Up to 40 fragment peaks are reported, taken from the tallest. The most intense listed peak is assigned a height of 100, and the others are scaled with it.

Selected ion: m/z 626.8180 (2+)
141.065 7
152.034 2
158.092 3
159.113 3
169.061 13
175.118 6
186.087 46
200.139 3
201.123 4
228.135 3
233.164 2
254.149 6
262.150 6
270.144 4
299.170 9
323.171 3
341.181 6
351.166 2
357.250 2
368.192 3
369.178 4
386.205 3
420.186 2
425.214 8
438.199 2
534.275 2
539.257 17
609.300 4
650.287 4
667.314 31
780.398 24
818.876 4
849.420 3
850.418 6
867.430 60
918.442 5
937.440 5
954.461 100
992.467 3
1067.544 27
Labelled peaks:
175.118  y1
262.150  y2
425.214  y3
539.257  y4
667.314  y5
780.398  y6
867.430  y7
954.461  y8
1067.544  y9
534.275  y9++
186.087  b2
299.170  b3
386.205  b4
650.287  y5-NH3
849.420  y7-H2O
937.440  y8-NH3
169.061  b2-NH3
368.192  b4-H2O
369.178  b4-NH3
158.092  a2
200.139  int. NL-CO
201.123  int. LS
228.135  int. NL
Candidates, best first:
  ANLSSLQNYSR (confident)
PTMs: none
Elemental formula: C52H85N17O19
Calculated mass: 1251.6208 Da
Mass error: +0.5 ppm
Share of listed intensity explained: 86%
Cleavages seen: 9 of 10
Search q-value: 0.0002

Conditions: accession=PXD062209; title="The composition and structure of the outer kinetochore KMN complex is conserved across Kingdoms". The sample was obtained from Arabidopsis thaliana. The sample: material: cell suspension culture; extract: GSrhino affinity purification, on-bead digest. Peptides were produced with trypsin as the protease. Spectra from Q Exactive.